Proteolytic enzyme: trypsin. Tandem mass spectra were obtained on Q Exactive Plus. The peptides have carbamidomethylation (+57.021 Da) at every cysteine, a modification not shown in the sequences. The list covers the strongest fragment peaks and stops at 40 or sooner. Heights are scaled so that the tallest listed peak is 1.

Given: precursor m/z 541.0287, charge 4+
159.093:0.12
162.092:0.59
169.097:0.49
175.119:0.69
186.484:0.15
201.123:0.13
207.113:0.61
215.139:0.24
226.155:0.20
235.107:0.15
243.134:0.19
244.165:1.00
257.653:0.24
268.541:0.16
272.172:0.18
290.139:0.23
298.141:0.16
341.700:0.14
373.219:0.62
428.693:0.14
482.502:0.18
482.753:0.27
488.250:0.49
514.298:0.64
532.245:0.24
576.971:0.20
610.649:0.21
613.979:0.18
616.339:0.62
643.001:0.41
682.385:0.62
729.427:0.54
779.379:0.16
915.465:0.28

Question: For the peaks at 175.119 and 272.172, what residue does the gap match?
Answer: That is a gap of 97.053, so it matches proline (P) (residue mass 97.053).

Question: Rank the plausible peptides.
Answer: FSPTQDRPESSTVLKDTPR - near certain

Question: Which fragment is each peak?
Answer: 175.119 is y1, 201.123 is int(TV), 207.113 is a2, 235.107 is b2, 272.172 is y2, 373.219 is y3, 482.502 is y17++++, 482.753 is y17++++ isotope, 488.250 is y4, 576.971 is y15+++, 610.649 is y16+++, 616.339 is y5, 643.001 is y17+++, 729.427 is y6, 915.465 is y16++